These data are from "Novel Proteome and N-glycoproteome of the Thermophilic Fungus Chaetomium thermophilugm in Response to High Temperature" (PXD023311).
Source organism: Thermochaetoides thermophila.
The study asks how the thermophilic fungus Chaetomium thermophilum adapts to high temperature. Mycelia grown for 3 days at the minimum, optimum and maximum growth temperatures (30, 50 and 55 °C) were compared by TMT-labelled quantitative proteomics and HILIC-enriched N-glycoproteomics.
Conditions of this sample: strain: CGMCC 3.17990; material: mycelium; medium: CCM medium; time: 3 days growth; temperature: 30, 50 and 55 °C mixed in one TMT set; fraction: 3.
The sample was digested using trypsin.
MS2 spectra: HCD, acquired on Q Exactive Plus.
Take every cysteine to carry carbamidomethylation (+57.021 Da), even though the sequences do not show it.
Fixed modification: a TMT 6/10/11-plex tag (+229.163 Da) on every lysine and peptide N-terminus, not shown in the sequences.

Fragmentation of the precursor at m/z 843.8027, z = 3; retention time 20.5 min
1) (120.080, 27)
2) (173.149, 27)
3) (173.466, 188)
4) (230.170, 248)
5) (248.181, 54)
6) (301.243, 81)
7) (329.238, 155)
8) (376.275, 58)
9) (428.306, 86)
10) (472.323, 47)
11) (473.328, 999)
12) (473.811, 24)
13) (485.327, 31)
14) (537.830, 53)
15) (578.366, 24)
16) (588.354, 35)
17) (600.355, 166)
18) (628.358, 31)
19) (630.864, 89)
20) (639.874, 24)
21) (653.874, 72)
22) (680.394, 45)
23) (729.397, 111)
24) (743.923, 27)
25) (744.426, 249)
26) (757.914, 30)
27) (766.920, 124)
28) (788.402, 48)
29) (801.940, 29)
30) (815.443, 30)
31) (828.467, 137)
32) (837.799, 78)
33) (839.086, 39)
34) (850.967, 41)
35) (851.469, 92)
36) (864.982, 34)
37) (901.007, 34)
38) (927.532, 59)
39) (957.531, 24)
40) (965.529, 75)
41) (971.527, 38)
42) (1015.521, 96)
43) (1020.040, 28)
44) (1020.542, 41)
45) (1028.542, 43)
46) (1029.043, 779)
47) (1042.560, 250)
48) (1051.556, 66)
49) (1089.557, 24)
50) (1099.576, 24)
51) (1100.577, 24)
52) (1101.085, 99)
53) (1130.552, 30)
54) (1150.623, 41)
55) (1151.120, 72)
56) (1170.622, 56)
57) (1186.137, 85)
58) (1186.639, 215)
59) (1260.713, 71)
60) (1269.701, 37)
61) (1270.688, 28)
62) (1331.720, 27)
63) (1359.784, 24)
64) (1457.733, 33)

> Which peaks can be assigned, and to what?
- 230.170: cleaved tag
- 301.243: a1
- 329.238: b1
- 376.275: y1
- 428.306: b2
- 473.328: y2
- 485.327: b3
- 537.830: y5(2+)
- 588.354: y3
- 600.355: b4
- 630.864: y7(2+)
- 680.394: y8(2+)
- 729.397: b5
- 744.426: y10(2+)
- 801.940: y11(2+)
- 828.467: b6
- 837.799: precursor-H2O(3+)
- 851.469: y12(2+)
- 901.007: y13(2+)
- 927.532: b7
- 965.529: y14(2+)
- 971.527: b15(2+)
- 1020.040: b16-H2O(2+)
- 1020.542: b16-H2O(2+) 13C
- 1029.043: b16(2+)
- 1042.560: b8
- 1051.556: y16(2+)
- 1099.576: b9
- 1100.577: b9 13C
- 1101.085: y17(2+)
- 1170.622: b10
- 1260.713: y7
- 1359.784: y8

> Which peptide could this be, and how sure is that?
1. VVGDEVVDGAVGEEKDPK: confident